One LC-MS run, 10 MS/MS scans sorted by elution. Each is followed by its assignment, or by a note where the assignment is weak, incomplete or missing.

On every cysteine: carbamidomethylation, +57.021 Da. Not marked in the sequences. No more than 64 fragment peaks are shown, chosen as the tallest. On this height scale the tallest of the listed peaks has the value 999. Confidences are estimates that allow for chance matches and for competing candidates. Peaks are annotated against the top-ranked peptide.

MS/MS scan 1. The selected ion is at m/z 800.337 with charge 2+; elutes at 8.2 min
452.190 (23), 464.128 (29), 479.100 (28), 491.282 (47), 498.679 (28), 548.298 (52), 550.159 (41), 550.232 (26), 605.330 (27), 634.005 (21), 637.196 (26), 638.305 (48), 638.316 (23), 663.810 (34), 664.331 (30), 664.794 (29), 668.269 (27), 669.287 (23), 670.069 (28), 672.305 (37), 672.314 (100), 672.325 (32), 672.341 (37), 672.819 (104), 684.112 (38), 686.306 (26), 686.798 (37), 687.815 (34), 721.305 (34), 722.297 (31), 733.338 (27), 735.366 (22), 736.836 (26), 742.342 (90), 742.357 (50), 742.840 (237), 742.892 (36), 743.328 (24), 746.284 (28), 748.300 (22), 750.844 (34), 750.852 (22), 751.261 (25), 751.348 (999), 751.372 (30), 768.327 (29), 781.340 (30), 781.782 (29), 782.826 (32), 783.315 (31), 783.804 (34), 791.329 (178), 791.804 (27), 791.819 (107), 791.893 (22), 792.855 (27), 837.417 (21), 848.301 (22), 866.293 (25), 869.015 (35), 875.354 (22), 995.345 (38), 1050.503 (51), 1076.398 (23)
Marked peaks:
ion	m/z
y6	605.330
b8	866.293
b9 +E	995.345
b8-H3PO4	768.327
b8-H2O	848.301
parent-H3PO4²⁺	751.348
parent-H2O²⁺	791.329
parent-NH3²⁺	791.819
Sequences that fit:
1. GS[Phospho]PRDSDAESDAGKK (prob. 0.40)
2. GSPRDS[Phospho]DAESDAGKK (prob. 0.20)
The peaks do not settle the modification site.

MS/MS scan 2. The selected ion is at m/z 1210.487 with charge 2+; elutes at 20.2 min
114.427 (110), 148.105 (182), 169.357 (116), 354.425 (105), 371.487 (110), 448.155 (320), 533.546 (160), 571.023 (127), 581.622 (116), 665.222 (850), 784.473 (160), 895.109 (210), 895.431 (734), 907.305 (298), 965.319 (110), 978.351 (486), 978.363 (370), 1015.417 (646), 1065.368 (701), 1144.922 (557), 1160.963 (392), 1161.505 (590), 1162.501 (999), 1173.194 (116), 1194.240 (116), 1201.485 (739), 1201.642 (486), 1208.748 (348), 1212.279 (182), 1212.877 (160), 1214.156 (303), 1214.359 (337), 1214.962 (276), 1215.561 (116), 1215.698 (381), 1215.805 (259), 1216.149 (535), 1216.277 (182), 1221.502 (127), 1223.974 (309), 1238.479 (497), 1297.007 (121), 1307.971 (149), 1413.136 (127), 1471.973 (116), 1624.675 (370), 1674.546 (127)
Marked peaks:
ion	m/z
y19²⁺	1015.417
b5	448.155
b9	907.305
b10 +A	978.351
b11 +S	1065.368
y15-NH3	1624.675
parent-H3PO4²⁺	1161.505
parent-H2O²⁺	1201.485
Sequences that fit:
1. MGSDGESDQASATSSDEVQS[Phospho]PVR (prob. 0.55)

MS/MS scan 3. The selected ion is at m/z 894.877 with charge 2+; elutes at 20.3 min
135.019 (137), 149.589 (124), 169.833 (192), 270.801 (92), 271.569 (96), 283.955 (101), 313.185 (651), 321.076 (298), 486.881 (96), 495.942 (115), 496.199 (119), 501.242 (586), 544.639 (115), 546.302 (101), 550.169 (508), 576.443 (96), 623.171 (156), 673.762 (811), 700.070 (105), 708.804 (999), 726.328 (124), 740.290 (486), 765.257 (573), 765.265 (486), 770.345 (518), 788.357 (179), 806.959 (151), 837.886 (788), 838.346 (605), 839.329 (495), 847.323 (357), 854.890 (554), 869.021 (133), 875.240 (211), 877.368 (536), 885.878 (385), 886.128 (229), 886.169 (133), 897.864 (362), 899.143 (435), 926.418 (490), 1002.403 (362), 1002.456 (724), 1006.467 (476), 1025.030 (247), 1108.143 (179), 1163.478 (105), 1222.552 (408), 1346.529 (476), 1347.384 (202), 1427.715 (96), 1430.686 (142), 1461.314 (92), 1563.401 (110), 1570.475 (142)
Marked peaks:
ion	m/z
y3 +CY[Phospho]K	550.169
y5 +NT	765.265
y14²⁺	838.346
b3 +IAQ	313.185
b5 +MG	501.242
b8 +SEA	788.357
b8-H2O	770.345
b10-H2O	1006.467
b12-NH3	1222.552
parent-H2O²⁺	885.878
Sequences that fit:
1. IAQMGSEAHVNTCY[Phospho]K (prob. 0.90)
Molecular formula: C71H114N21O27PS2
Matched intensity: 27%
Protein match: MOB kinase activator 3A (MOB3A, Q96BX8)
Taxon: Homo sapiens

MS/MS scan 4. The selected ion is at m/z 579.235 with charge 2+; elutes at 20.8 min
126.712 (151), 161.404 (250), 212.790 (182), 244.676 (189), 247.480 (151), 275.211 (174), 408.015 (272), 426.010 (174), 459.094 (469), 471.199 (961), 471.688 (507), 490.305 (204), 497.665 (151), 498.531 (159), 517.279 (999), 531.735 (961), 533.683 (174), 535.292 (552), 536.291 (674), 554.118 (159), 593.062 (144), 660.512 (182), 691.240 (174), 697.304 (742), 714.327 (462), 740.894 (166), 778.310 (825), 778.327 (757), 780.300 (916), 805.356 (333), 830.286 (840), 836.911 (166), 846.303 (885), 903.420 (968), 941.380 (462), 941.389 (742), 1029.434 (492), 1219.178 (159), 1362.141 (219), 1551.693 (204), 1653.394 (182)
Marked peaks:
ion	m/z
y4	535.292
y5 +Y[Phospho]	778.327
y6 +Y	941.380
y6²⁺	471.199
y4-H2O	517.279
y5-CH4SO	714.327
b6-H2O	846.303
Sequences that fit:
1. ESYY[Phospho]QLM[Oxidation]K (prob. 0.90)
Molecular formula: C48H73N10O19PS
Matched intensity: 29%
Protein match: Spermidine synthase (SRM, P19623)
Taxon: Homo sapiens

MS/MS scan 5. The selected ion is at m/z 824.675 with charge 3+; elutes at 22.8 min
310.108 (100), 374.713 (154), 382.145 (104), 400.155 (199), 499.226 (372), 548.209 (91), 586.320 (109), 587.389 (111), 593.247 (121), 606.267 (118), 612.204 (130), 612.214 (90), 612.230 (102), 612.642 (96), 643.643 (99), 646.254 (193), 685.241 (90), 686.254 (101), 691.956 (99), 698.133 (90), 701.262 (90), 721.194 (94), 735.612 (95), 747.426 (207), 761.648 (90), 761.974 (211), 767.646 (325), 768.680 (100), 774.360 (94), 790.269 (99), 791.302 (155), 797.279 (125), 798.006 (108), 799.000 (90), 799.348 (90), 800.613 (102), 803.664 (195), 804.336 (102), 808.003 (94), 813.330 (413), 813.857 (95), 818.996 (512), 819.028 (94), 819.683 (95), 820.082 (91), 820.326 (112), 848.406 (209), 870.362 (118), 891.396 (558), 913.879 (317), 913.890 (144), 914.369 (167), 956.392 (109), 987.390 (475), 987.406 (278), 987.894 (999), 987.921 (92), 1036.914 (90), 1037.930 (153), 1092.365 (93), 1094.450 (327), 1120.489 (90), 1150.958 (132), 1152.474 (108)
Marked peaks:
ion	m/z
y6	606.267
y9 +PST	891.396
y14²⁺	813.330
y15²⁺ +N	870.362
y16²⁺ +S	913.879
y17²⁺ +M[Oxidation]	987.390
y18²⁺ +V	1036.914
y20²⁺ +NN	1150.958
y20³⁺	767.646
b4	400.155
b5 +V	499.226
b6 +M[Oxidation]	646.254
b13²⁺	791.302
y14-H2O²⁺	804.336
b4-H2O	382.145
parent-NH3³⁺	818.996
y17²⁺ 13C	987.894
Sequences that fit:
1. GNNNVM[Oxidation]SNY[Phospho]EAYKPSTGAMGDR (prob. 0.45)
2. GNNNVM[Oxidation]SNYEAY[Phospho]KPSTGAMGDR (prob. 0.45)
The peaks do not settle the modification site.
Protein match: ATP-dependent RNA helicase DDX42 (DDX42, Q86XP3)
Taxon: Homo sapiens

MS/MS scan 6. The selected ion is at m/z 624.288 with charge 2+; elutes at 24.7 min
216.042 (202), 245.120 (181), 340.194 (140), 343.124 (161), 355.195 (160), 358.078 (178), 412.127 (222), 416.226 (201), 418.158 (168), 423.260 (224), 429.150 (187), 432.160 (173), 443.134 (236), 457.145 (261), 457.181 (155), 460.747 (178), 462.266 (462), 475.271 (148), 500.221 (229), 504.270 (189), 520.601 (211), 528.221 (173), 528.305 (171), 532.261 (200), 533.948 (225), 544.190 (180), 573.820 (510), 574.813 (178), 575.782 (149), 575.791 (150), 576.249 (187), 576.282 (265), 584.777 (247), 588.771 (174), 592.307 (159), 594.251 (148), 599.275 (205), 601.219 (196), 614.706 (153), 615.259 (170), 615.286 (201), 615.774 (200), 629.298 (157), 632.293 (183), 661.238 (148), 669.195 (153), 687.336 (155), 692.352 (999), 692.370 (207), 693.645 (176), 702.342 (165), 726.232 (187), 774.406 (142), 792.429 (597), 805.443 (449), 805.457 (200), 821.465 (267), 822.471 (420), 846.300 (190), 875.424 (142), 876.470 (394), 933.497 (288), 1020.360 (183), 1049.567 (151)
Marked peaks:
ion	m/z
y4	462.266
y6 +TE	692.352
y7 +L	805.443
y8 +A	876.470
y9 +G	933.497
y10²⁺ +Y[Phospho]	588.771
b4	443.134
parent-H2O²⁺	615.286
parent-NH3²⁺	615.774
imm(Y(ph))	216.042
Sequences that fit:
1. AY[Phospho]GALTESVTR (prob. 0.99)
Molecular formula: C50H83N14O21P
Matched intensity: 25%
Protein match: Mitogen-activated protein kinase kinase kinase 3 (MAP3K3, Q99759)
Taxon: Homo sapiens

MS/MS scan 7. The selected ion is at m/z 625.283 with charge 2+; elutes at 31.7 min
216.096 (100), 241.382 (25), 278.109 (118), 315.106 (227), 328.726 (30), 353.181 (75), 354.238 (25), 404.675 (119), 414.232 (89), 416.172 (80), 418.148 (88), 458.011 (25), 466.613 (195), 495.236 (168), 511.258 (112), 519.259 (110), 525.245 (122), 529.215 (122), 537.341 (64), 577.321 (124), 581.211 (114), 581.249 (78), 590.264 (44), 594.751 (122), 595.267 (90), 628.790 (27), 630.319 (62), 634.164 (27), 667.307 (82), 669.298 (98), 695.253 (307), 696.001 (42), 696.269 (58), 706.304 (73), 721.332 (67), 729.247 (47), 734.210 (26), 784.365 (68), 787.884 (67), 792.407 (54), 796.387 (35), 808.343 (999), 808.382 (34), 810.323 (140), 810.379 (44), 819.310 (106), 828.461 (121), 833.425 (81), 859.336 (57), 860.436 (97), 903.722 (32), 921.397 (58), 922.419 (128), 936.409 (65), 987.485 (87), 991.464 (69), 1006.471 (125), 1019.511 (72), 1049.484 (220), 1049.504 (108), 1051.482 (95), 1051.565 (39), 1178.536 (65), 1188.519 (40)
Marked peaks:
ion	m/z
y2 +Y[Phospho]R	418.148
y3 +Y	581.211
y4 +N	695.253
y5 +L	808.343
y5²⁺	404.675
y8 +AGI	1049.484
y8²⁺	525.245
y9 +E	1178.536
y9-NH3²⁺	581.249
Sequences that fit:
1. AEAGILNYY[Phospho]R (prob. 0.90)
2. AEAGILNY[Phospho]YR (prob. 0.05)
The peaks do not settle the modification site.
Molecular formula: C53H81N14O19P
Matched intensity: 33%
Protein match: Nucleic acid dioxygenase ALKBH1 (ALKBH1, Q13686)
Taxon: Homo sapiens

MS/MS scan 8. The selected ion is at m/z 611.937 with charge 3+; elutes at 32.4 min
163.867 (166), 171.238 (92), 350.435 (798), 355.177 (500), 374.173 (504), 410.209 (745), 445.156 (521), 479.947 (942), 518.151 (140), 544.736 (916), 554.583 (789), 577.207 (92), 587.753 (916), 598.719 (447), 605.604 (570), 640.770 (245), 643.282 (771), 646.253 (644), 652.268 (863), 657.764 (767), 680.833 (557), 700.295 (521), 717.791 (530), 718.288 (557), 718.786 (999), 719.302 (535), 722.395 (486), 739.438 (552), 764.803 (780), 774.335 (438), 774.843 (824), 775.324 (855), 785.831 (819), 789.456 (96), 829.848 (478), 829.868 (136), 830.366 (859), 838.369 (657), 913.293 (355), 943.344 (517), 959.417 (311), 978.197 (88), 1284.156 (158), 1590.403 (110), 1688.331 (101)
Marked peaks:
ion	m/z
y7	959.417
y9²⁺ +SQ	587.753
y10²⁺ +E	652.268
y11²⁺ +M	717.791
y12²⁺ +I	774.335
y13²⁺ +Q	838.369
y13-NH3²⁺	829.848
b6-NH3	643.282
internal IME	374.173
y11²⁺ 13C	718.288
Sequences that fit:
1. SAQIMESQY[Phospho]GHLFDK (prob. 0.90)
Molecular formula: C77H117N20O28PS
Matched intensity: 25%
Protein match: MAGUK p55 subfamily member 7 (MPP7, Q5T2T1)
Taxon: Homo sapiens

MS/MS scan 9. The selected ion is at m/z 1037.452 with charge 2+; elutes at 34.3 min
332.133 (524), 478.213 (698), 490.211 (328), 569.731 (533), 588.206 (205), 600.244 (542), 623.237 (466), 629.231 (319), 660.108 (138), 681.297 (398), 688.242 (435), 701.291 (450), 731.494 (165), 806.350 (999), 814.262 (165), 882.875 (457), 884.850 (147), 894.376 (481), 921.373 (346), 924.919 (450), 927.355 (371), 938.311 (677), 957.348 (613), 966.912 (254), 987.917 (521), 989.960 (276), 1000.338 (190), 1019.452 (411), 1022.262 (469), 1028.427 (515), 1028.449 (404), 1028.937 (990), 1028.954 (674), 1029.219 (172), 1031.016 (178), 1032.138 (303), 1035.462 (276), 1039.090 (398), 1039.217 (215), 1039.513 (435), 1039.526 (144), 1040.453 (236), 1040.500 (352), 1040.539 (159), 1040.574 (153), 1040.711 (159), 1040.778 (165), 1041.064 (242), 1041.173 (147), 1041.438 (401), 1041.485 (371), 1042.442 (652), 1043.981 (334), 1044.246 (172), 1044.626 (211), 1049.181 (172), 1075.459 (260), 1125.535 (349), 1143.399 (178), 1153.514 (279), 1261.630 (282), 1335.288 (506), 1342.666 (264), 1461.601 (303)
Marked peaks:
ion	m/z
y4	478.213
y7 +EQA	806.350
y8 +D	921.373
b6	814.262
b9 +LIL	1153.514
parent-H2O²⁺	1028.449
parent-NH3²⁺	1028.937
parent-H2O²⁺ 13C	1028.954
Sequences that fit:
1. [Gln->pyro-Glu]-QDTKY[Phospho]DLILDEQAEDSK (prob. 0.90)
Molecular formula: C85H133N20O38P
Matched intensity: 20%
Protein match: Peptidyl-prolyl cis-trans isomerase-like 4 (PPIL4, Q8WUA2)
Taxon: Homo sapiens

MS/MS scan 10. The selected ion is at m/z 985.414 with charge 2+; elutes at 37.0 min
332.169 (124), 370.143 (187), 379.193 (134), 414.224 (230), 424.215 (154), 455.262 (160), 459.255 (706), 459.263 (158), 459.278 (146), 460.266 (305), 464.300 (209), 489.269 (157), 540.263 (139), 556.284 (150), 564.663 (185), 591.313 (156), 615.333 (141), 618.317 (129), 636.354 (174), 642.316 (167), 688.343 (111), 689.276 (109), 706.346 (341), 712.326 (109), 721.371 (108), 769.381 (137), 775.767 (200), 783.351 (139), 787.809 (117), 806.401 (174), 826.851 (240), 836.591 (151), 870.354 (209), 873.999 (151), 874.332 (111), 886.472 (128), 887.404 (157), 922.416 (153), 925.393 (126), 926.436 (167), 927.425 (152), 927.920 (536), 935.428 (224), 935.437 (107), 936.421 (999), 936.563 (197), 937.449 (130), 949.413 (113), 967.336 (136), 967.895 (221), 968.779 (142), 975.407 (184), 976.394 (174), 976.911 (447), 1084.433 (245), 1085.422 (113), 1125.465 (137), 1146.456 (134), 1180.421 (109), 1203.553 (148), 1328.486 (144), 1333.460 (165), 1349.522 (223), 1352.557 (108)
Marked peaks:
ion	m/z
y4	459.255
y10	1084.433
y12 +DE	1328.486
b6	642.316
b9-H2O	925.393
parent-H3PO4²⁺	936.421
parent-H2O²⁺	976.394
parent-NH3²⁺	976.911
Sequences that fit:
1. WGLGLDDEGSS[Phospho]QGEPQSK (prob. 0.40)
2. WGLGLDDEGS[Phospho]SQGEPQSK (prob. 0.20)
The peaks do not settle the modification site.

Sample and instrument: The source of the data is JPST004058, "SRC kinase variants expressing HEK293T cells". The biological material was derived from Homo sapiens. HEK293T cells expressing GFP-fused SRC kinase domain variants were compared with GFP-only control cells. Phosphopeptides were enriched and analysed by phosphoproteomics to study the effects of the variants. Sample conditions: strain: HEK293T; material: cell lysate; extract: TiO2 phosphopeptide enrichment. Protein digestion was performed with trypsin.